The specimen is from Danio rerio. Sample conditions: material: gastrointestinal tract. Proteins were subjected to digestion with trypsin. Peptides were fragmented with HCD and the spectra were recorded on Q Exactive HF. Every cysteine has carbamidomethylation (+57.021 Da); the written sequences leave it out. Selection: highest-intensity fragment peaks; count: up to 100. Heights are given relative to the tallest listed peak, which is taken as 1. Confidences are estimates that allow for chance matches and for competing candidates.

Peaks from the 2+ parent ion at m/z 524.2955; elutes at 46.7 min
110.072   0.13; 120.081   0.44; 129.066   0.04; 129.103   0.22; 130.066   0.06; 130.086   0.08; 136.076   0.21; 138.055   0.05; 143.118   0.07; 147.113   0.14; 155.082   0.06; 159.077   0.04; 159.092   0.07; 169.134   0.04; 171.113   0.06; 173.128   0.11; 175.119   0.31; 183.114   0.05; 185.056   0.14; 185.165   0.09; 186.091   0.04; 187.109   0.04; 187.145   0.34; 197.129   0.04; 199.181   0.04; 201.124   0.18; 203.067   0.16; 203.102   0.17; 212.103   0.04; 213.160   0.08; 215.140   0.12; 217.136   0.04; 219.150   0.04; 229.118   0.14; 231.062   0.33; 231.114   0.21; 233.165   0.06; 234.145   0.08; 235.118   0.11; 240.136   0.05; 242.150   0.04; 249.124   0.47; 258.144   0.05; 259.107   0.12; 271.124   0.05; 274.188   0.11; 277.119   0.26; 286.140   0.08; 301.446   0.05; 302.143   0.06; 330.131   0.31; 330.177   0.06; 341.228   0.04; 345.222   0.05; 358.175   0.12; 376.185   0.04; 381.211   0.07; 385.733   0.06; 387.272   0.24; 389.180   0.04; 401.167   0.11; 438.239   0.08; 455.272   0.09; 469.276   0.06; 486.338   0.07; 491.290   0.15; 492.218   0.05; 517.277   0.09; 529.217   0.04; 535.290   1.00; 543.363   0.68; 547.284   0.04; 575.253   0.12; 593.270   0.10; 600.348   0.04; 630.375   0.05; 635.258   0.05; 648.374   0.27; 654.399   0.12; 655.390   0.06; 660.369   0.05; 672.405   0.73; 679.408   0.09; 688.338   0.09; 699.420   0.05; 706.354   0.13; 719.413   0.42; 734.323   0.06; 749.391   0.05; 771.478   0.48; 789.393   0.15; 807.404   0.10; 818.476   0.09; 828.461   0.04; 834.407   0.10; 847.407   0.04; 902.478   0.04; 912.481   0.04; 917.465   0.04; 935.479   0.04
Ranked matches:
  EFVEGVLVR - very strong
Calculated mass: 1046.5760 Da | Precursor error: +0.4 ppm | Matched intensity: 32% | Protein match: Target of Myb1 membrane trafficking protein-like isoform X1 (LOC141386149, A0AC58JSU0) | Protein positions: 94-102 | Neutral mass: 1046.576 Da
Annotated peaks: [(120.081, "imm. F"), (175.119, "y1+"), (249.124, "a2+"), (259.107, "b2-H2O+"), (274.188, "y2+"), (277.119, "b2+"), (286.140, "int. VEG"), (358.175, "b3-H2O+"), (376.185, "b3+"), (387.272, "y3+"), (486.338, "y4+"), (543.363, "y5+"), (654.399, "y6-H2O+"), (672.405, "y6+"), (771.478, "y7+")]